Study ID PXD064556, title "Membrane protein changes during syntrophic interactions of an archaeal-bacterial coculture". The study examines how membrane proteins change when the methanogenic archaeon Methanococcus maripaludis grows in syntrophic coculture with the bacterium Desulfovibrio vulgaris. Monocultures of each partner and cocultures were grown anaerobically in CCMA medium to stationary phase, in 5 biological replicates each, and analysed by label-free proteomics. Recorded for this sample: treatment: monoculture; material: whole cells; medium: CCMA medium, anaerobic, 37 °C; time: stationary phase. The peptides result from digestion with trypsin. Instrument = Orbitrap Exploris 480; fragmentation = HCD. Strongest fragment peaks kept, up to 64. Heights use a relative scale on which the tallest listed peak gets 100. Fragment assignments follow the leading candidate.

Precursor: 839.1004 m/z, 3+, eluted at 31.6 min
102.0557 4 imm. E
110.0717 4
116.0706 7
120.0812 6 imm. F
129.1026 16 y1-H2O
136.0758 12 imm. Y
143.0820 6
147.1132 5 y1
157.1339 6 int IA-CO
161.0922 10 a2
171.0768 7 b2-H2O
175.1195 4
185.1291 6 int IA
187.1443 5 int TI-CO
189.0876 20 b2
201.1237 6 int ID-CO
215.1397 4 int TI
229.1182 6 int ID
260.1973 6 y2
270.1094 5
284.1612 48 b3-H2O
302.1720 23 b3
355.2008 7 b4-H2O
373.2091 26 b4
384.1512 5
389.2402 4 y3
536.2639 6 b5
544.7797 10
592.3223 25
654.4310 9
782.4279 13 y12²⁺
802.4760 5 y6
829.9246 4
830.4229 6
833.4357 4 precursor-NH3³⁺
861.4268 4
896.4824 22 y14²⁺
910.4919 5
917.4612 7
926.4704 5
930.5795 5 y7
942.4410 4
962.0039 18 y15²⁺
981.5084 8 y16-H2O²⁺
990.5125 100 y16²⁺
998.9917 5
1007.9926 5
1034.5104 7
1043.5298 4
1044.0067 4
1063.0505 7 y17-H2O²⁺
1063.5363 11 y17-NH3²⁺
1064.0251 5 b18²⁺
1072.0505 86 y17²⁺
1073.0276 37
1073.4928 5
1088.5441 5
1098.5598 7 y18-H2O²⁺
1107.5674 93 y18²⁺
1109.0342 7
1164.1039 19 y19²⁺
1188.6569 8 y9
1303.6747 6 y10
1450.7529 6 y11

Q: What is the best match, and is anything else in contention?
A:
  STIAYGMIDLFDEEKREKELK: 99%

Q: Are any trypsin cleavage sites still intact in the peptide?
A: 3, after K15, R16 and K18.